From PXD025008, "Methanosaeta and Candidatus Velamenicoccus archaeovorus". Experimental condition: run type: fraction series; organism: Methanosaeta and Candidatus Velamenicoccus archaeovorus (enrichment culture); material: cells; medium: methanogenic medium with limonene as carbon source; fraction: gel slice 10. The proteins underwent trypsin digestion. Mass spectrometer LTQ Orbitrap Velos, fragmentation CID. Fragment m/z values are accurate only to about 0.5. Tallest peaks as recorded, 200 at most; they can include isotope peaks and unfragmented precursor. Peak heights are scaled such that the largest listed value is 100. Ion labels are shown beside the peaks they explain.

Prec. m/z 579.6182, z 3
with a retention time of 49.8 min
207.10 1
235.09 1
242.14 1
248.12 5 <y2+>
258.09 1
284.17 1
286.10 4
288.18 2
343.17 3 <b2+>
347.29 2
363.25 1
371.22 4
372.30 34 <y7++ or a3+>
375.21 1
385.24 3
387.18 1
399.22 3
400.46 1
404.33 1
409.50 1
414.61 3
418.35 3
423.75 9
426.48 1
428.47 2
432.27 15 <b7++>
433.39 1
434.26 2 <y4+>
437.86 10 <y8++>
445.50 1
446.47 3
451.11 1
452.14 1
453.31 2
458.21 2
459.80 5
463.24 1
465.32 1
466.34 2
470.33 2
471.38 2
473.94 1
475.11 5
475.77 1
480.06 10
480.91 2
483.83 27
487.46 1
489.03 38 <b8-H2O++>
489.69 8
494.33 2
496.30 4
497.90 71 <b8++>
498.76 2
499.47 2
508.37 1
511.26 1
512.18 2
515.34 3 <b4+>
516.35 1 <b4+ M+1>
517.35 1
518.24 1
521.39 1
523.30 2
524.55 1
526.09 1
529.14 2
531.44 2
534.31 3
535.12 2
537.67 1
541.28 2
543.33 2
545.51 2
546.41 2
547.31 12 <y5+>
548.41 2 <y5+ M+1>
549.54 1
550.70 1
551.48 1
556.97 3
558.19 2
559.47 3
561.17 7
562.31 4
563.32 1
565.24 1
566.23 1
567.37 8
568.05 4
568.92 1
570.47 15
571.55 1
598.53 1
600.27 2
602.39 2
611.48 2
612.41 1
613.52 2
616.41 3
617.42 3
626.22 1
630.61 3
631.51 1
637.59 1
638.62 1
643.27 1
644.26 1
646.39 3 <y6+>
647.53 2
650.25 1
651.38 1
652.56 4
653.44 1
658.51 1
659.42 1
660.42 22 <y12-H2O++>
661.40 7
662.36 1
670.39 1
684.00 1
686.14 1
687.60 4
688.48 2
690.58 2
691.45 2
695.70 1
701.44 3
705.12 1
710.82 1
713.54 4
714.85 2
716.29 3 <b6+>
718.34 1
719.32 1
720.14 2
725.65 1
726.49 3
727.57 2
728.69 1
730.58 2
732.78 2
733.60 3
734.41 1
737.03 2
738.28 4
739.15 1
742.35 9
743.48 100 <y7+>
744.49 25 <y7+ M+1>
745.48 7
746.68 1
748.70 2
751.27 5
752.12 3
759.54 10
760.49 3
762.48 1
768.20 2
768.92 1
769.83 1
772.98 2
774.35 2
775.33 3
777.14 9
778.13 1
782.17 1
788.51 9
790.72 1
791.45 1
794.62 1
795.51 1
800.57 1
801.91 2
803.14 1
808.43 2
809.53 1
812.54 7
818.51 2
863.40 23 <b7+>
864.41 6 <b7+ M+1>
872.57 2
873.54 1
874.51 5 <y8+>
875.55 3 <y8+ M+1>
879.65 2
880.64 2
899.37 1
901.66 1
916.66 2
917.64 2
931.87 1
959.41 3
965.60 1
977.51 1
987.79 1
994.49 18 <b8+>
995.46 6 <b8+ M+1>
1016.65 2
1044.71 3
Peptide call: WRGDSNFMPVIADTK
P(correct): 99%
Could also be: -
Mods: none
Calculated mass: 1735.8352 Da
Explained intensity: 48%
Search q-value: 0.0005
Measured neutral mass: 1735.833 Da